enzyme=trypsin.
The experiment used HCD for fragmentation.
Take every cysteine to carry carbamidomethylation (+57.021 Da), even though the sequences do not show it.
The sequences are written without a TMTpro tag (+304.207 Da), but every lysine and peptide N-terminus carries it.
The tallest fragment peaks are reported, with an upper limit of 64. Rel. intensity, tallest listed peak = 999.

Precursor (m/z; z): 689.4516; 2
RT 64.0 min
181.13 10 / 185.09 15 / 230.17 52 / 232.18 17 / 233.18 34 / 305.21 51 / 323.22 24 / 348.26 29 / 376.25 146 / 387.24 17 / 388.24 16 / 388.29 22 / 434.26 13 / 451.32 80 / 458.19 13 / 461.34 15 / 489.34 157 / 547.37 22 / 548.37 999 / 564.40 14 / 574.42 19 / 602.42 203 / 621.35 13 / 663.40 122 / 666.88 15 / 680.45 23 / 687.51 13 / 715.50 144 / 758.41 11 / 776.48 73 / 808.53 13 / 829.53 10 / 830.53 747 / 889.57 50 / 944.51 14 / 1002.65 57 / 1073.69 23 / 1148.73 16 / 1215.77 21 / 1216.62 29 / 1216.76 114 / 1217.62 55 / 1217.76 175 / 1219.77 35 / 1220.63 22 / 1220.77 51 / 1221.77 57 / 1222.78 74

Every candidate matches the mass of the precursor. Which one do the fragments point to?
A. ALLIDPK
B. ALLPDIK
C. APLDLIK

A

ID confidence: 98%
Fragment assignments: 305.21 = tag ion; 348.26 = a1; 376.25 = b1; 451.32 = y1; 461.34 = a2; 489.34 = b2; 548.37 = y2; 574.42 = a3; 602.42 = b3; 663.40 = y3; 680.45 = precursor-H2O++; 687.51 = a4; 715.50 = b4; 776.48 = y4; 830.53 = b5; 889.57 = y5; 1002.65 = y6